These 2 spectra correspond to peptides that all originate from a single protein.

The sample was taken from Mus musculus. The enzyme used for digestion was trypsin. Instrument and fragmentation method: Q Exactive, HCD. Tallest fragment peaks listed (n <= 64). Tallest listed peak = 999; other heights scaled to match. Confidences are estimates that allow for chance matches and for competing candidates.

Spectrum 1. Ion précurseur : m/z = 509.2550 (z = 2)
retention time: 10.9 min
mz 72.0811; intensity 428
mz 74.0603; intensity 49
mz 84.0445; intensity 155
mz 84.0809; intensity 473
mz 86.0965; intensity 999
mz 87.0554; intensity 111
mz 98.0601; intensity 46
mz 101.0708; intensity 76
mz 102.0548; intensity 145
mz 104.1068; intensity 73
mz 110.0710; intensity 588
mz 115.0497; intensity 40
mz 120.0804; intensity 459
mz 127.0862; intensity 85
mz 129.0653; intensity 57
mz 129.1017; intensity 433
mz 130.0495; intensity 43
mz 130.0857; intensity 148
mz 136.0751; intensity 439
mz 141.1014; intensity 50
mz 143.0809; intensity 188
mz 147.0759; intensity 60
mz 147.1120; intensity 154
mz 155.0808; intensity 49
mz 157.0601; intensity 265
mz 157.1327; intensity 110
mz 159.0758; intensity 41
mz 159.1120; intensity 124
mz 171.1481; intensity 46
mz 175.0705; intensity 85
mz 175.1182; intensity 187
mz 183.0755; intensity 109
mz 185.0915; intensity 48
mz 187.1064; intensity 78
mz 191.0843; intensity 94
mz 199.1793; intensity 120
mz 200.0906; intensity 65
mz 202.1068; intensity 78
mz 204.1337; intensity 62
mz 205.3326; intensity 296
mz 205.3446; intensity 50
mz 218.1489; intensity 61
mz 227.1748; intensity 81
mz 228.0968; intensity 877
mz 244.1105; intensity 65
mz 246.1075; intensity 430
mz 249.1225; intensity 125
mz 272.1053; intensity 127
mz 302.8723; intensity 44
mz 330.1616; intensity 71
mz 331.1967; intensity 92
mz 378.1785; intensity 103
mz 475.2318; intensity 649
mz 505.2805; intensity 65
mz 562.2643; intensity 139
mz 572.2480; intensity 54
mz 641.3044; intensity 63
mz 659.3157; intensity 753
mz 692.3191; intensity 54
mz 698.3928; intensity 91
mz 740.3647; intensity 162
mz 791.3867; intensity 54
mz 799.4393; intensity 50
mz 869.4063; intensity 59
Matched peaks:
y1 +K 147.1120
y2 +G 204.1337
y3 +C(pam) 378.1785
y4 +P 475.2318
y5 +S 562.2643
y6 +P 659.3157
y6²⁺ 330.1616
b2 +SS 175.0705
b3 +A 246.1075
y1-H2O 129.1017
y1-NH3 130.0857
y2-NH3 187.1064
y6-H2O 641.3044
b2-H2O 157.0601
b3-H2O 228.0968
a2 147.0759
int(SA) 159.0758
int(PS) 185.0915
int(PC(pam)-CO) 244.1105
int(PC(pam)) 272.1053
imm K-NH3 84.0809
imm L/I 86.0965
Proposed sequence: SSAIPSPC(pam)GK
P(correct): 90%

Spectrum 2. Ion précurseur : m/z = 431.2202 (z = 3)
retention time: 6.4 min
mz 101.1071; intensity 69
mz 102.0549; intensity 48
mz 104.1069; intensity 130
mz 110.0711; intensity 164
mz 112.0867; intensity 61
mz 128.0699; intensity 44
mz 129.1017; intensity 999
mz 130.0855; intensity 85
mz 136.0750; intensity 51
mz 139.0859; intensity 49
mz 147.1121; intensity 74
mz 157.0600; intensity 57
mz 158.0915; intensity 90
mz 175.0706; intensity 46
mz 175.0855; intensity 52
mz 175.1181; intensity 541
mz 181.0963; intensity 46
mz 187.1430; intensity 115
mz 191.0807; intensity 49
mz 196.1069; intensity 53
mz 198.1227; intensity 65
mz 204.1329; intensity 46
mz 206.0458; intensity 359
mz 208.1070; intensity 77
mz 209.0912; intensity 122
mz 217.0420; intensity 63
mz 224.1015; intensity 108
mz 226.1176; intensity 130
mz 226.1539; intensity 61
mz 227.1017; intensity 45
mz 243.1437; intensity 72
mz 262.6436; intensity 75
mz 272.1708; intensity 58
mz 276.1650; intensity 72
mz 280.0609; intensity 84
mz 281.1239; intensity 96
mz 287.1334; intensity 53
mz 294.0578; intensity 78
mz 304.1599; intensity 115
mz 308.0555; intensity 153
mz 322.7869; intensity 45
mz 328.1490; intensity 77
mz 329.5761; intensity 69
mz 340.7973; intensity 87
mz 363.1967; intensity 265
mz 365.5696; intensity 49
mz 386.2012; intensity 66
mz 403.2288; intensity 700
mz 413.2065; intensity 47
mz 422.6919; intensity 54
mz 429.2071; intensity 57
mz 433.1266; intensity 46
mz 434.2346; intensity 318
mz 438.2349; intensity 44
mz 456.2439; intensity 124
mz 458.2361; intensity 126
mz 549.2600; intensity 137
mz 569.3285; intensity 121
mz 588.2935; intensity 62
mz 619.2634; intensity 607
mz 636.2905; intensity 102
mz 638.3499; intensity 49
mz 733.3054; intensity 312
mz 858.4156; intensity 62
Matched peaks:
y1 +R 175.1181
y2 +T 276.1650
y3 +S 363.1967
y4 +A 434.2346
y5 +D 549.2600
y6 +S 636.2905
b2 +KP 226.1539
b4 +ET 456.2439
b5 +L 569.3285
b8 +SSD 858.4156
y1-NH3 158.0915
y6-NH3 619.2634
b4-H2O 438.2349
b6-H2O 638.3499
a1 101.1071
int(PET) 328.1490
imm E 102.0549
imm R-NH3 112.0867
Proposed sequence: KPETLSSDASTR
P(correct): 99%

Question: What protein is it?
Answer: Very long-chain specific acyl-CoA dehydrogenase, mitochondrial (Acadvl, P50544).

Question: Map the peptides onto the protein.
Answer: KPETLSSDASTR (52-63), SSAIPSPCGK (231-240).

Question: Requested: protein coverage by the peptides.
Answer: Residues covered: 22; residues in the protein: 656; coverage: 3%.